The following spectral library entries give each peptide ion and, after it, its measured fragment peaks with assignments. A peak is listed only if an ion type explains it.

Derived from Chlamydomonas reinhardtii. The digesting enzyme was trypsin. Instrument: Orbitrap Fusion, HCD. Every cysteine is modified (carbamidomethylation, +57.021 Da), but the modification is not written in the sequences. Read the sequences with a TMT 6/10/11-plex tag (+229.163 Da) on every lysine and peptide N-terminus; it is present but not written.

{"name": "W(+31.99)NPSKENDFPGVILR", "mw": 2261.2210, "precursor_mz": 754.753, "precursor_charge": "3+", "ions": {"175.119": [383, "y1"],"230.170": [793, "whole tag"],"448.240": [454, "b1"],"562.282": [259, "b2"],"654.435": [265, "y6"],"731.374": [1000, "b8++"],"748.750": [256, "parent-H2O+++"],"749.078": [502, "parent-NH3+++"],"801.500": [818, "y7"],"804.906": [353, "b9++"],"850.980": [461, "y13++"],"851.486": [562, "y13++ M+1"],"881.936": [222, "b11++"],"908.007": [787, "y14++"],"931.483": [366, "b12++"]}}
Conf.: fairly high, 90%